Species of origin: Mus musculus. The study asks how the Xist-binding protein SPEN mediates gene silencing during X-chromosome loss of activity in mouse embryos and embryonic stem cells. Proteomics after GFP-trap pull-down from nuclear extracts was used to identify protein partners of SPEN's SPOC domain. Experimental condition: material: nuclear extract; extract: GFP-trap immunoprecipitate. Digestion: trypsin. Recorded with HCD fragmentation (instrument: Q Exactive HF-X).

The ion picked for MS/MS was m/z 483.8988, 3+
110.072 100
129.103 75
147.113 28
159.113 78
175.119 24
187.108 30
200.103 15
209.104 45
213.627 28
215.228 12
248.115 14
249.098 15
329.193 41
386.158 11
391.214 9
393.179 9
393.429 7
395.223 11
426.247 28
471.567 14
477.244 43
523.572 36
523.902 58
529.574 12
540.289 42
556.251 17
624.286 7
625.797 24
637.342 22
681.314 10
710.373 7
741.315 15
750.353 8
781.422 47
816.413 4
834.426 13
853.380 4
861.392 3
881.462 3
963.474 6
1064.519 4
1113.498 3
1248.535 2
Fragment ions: 147.11 is y1 +K; 834.43 is y7; 963.47 is y8 +E; 1064.52 is y9 +T; 625.80 is y11++ +GE; 200.10 is b2 +AQ; 129.10 is y1-H2O; 816.41 is y7-H2O; 681.31 is y12-NH3++
Putative peptide: AQGETEDSERLSK
Confidence: 90%
Modifications: none; Molecular formula: C57H96N18O26; Monoisotopic mass: 1448.6743 Da; Precursor mass error: +0.2 ppm; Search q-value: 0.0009; Source protein: Mediator of RNA polymerase II transcription subunit 1 (Med1, Q925J9); Residues: 3-15; Protein's organism: Mus musculus